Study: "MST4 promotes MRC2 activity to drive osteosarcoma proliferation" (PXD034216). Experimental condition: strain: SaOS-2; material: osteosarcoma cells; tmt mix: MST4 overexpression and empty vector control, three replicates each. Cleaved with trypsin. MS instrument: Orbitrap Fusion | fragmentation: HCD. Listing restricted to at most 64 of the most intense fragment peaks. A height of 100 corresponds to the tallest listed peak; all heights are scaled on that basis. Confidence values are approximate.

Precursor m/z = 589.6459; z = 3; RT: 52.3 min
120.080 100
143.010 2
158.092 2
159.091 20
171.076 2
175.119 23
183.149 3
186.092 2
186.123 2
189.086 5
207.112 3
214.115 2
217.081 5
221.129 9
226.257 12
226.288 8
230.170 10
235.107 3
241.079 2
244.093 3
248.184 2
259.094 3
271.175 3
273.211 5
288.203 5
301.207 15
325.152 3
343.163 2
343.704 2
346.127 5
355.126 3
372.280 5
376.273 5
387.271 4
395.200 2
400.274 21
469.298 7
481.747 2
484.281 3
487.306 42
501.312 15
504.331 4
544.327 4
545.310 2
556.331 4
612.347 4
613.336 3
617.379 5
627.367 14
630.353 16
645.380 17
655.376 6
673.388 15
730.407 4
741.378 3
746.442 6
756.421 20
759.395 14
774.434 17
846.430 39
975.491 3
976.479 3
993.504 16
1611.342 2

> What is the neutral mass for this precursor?
(m/z − 1.00728) × 3 = 1765.916 Da.

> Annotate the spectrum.
175.119 (y1), 288.203 (y2), 387.271 (y3), 501.312 (y4), 630.353 (y5), 759.395 (y6), 846.430 (y7), 993.504 (y8), 301.207 (b1), 400.274 (b2), 487.306 (b3), 673.388 (b4), 774.434 (b5), 158.092 (y1-17), 271.175 (y2-17), 484.281 (y4-17), 612.347 (y5-18), 613.336 (y5-17), 975.491 (y8-18), 976.479 (y8-17), 469.298 (b3-18), 655.376 (b4-18), 756.421 (b5-18), 273.211 (a1), 372.280 (a2), 746.442 (a5), 189.086 (internal SE-28), 207.112 (internal FS-28), 217.081 (internal SE), 235.107 (internal FS), 241.079 (internal EE-18), 244.093 (internal EN), 259.094 (internal EE), 325.152 (internal ENV-18), 343.163 (internal ENV), 346.127 (internal SEE), 120.080 (imm(F)), 159.091 (imm(W)), 230.170 (intact tag)

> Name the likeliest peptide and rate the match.
[TMT6plex]-AVSWTFSEENVIR (secure, 99%)

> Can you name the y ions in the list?
y1, y2, y3, y4, y5, y6, y7 and y8.

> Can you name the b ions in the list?
b1, b2, b3, b4 and b5.

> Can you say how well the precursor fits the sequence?
That is an error of -2.4 ppm, since the calculated m/z is 589.6473.